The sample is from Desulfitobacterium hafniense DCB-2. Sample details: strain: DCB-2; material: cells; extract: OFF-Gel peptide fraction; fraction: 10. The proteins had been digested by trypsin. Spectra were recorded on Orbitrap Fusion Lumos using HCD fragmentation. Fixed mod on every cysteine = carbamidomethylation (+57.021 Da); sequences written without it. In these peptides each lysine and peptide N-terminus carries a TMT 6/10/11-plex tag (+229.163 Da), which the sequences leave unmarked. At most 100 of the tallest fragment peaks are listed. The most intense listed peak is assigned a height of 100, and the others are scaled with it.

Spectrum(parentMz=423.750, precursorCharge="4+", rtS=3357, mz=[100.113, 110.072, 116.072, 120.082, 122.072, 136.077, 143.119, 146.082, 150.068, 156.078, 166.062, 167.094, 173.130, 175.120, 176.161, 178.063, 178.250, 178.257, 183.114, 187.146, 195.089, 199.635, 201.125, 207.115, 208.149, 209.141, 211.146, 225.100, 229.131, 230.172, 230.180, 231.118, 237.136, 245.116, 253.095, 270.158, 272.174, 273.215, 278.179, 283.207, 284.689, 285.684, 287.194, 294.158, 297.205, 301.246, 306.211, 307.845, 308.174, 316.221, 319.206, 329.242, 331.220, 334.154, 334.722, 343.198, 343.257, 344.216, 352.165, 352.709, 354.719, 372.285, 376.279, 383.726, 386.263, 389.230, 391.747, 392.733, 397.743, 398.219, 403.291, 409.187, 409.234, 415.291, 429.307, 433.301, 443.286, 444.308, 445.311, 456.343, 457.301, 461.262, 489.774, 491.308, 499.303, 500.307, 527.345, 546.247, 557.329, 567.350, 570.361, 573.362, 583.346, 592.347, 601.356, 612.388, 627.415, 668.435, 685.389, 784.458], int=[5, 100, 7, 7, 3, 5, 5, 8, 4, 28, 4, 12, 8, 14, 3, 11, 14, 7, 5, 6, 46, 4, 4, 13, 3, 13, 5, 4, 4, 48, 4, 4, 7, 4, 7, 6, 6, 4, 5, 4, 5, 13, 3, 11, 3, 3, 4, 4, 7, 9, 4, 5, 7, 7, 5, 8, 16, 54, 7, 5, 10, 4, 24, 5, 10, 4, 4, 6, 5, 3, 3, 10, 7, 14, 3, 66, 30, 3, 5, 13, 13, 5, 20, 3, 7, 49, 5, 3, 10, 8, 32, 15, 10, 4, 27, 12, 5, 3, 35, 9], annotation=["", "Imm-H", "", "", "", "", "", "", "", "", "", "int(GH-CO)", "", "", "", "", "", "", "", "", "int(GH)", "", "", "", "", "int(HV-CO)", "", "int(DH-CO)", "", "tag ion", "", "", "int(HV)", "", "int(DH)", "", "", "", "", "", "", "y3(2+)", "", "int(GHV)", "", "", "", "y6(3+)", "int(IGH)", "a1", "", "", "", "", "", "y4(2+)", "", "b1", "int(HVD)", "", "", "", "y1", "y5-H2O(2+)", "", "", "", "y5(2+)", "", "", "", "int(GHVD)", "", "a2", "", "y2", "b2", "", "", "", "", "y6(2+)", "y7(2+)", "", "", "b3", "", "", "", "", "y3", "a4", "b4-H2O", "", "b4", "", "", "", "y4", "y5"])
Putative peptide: NVGTIGHVDHGK (confidence 99%)
From protein: Elongation factor Tu (tuf, B8G1W4)
Residues: 14-25
Observed mass: 1690.971 Da
Peptide ends: one end was not made by the enzyme
Residues the ladder does not order: none